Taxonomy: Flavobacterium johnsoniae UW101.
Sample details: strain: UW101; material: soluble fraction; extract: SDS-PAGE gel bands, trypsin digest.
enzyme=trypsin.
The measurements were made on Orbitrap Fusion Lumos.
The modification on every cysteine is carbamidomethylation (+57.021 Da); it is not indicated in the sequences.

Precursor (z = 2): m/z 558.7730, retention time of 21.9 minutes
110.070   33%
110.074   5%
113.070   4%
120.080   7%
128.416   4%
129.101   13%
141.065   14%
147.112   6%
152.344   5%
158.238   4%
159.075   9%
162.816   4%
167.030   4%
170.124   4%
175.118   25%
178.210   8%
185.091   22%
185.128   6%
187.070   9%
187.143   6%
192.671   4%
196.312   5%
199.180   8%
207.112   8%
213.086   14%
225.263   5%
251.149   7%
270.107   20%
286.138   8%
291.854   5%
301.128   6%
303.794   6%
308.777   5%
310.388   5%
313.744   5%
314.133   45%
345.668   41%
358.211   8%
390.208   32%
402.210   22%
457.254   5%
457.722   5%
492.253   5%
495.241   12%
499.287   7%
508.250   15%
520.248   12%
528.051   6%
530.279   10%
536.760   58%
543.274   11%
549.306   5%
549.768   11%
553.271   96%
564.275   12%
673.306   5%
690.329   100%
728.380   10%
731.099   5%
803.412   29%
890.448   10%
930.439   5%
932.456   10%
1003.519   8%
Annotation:
  175.118 y1
  390.208 y3
  553.271 y4
  690.329 y5
  345.668 y5^2
  803.412 y6
  402.210 y6^2
  932.456 y7
  495.241 y8^2
  185.091 b2
  314.133 b3
  564.275 b5
  673.306 y5-17
  457.722 y7-18^2
  286.138 a3
  549.768 parent-18^2
  159.075 int. GE-28
  187.070 int. GE
  251.149 int. LH
  301.128 int. HY
  110.070 H immonium
Candidate: [Delta:H(2)C(2)]-TGELHYSQR
Reliability: 80%
Competing matches: other [20%]
Precursor neutral mass: 1115.531 Da